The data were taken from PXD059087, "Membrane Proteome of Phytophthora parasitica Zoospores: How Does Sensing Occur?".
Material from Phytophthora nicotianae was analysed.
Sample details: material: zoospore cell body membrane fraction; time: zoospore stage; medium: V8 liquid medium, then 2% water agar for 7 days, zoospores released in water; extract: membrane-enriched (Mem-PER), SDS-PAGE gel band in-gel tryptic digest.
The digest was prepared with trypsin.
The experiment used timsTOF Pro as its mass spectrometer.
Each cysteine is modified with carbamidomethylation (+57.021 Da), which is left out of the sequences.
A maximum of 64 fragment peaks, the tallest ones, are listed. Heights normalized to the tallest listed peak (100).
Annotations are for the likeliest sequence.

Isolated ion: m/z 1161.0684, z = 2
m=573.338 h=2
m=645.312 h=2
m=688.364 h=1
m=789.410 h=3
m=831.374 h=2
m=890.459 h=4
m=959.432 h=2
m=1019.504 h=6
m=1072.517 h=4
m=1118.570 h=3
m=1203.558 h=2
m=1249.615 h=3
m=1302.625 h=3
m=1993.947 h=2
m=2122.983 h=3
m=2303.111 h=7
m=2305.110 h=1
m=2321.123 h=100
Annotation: 573.338 is y5 | 688.364 is y6 +D | 789.410 is y7 +T | 890.459 is y8 +T | 1019.504 is y9 +E | 1118.570 is y10 +V | 1249.615 is y11 +M | 1993.947 is y18 | 2122.983 is y19 +E | 645.312 is b6 | 831.374 is b8 +GE | 959.432 is b9 +Q | 1072.517 is b10 +L | 1203.558 is b11 +M | 1302.625 is b12 +V | 2321.123 is prec
Shortlist:
* VVETSEGEQLMVETTDGDIIR (0.99)
Share of listed intensity explained: 94%; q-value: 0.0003; Source protein: EF-hand domain-containing protein (L914_07980, W2GYU6); Location: 328-348; Protein's organism: Phytophthora nicotianae; Observed mass: 2320.122 Da; Residues the ladder does not order: T4-E6, G7-E8, G17-R21